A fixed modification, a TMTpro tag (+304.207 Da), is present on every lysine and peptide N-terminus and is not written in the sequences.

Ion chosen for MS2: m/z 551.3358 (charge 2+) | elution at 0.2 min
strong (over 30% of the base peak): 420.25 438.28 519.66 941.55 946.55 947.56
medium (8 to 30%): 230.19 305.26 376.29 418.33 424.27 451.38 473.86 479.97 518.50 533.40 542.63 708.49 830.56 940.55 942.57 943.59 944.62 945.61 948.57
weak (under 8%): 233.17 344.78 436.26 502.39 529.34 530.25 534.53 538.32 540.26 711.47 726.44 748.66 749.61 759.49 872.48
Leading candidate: AAVAAAAPR (confidence 90%)
Mods: only the fixed ones
Chemical formula: C42[13C]7H85N13[15N]2O13
Mass error: -5.1 ppm
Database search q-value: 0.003
Protein's organism: Homo sapiens
Stretches of unproven order: A2-A6, P8-R9
Fragment assignments:
p-H2O^2	542.63
b7	830.56
a3	518.50
b1	376.29
y6-H2O	538.32
y8	726.44
b6	759.49
b3-NH3	529.34

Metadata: Sample from Homo sapiens. HEK293T cells were subjected to Torin1 treatment or withdrawal of single amino acids, and newly synthesized proteins were labelled with azidohomoalanine, enriched on streptavidin and quantified by TMTpro 16plex. Experimental condition: strain: HEK293T; material: cultured cells; extract: AHA-labelled newly synthesized proteins, streptavidin enrichment. For digestion, trypsin was used. Spectra were acquired by CID fragmentation; the instrument was Orbitrap Fusion Lumos. Low-resolution MS/MS; allow 0.5 m/z on fragment masses.